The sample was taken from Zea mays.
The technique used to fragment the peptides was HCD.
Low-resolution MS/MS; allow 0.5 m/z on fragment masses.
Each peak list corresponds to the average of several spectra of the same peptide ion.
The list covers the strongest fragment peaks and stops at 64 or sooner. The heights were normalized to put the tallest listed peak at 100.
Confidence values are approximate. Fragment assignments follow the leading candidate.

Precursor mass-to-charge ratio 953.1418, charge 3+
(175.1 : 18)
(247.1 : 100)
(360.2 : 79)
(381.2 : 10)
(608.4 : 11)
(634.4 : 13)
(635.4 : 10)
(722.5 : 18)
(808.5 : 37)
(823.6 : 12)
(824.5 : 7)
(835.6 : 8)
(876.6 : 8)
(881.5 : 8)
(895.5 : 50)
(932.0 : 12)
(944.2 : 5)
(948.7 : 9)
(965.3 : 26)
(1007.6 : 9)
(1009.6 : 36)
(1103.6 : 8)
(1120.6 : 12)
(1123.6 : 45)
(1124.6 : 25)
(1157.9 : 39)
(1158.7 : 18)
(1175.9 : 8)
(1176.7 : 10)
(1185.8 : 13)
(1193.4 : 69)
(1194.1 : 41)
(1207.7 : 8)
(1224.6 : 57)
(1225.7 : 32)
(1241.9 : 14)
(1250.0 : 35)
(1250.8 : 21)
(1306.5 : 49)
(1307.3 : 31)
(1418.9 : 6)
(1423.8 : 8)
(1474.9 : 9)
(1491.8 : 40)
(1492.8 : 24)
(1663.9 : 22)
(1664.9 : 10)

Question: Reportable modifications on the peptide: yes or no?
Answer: Yes, this peptide has oxidation on M2.

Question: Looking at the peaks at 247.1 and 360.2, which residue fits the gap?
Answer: Gap: 113.1 | Match: leucine or isoleucine (L/I) | Residue mass: 113.1

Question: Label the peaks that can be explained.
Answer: y1 = 175.1, b2 = 247.1, b3 = 360.2, y6 = 634.4, y8 = 808.5, y17-H2O^2 = 823.6, y9 = 895.5, y19^2 = 965.3, y10 = 1009.6, b22-H2O^2 = 1103.6, y11 = 1123.6, y11+i = 1124.6, y23^2 = 1157.9, b11-H2O = 1176.7, y24^2 = 1193.4, y12-NH3 = 1207.7, y12 = 1224.6, y12+i = 1225.7, y25^2 = 1250.0, y26^2 = 1306.5, b14 = 1423.8, y15-NH3 = 1474.9, y15 = 1491.8, y15+i = 1492.8, y17 = 1663.9, y17+i = 1664.9

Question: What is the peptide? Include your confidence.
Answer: VM[Oxidation]LIASQGLHQGDGPITNNSSSSATTVR
P(correct): 0.99